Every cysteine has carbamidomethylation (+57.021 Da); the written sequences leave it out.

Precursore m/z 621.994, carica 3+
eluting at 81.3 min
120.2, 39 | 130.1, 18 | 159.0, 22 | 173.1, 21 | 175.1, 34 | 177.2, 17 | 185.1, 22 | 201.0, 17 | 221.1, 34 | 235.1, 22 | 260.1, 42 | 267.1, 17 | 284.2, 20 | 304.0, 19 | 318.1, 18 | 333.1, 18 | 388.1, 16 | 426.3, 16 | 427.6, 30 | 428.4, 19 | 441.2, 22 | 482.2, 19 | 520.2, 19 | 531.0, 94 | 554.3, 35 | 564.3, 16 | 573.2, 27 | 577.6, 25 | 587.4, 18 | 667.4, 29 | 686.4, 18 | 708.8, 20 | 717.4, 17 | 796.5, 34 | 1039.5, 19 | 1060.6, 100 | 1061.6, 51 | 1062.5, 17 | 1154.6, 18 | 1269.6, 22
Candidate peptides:
  VGFGAMQLPGPHVFGPPR, secure
PTMs: none
Theoretical neutral mass: 1862.9614 Da
Matched intensity: 42%
Backbone bonds with an ion: 8 of 17
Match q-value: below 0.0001
Neutral mass: 1862.960 Da
Order taken from the database: V1-F3, G4-Q7, G10-V13
Interpreted peaks: 175.1 [y1], 185.1 [y3++], 426.3 [y4], 573.2 [y5], 482.2 [y9++], 1060.6 [y10], 531.0 [y10++], 587.4 [y11++], 304.0 [b3], 333.1 [a4], 120.2 [imm. F], 1061.6 [y10 M+1]

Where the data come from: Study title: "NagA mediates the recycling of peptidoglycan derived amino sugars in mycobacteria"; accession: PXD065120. The analysed material came from Mycolicibacterium smegmatis. Sample conditions: material: whole cells; medium: Middlebrook 7H9; time: mid-exponential phase (OD600 0.8); genotype: nagA deletion mutant. Proteolytic enzyme: trypsin. Measurements were performed with Orbitrap Fusion as the instrument. Fragment masses are of low resolution, good to about 0.5 m/z.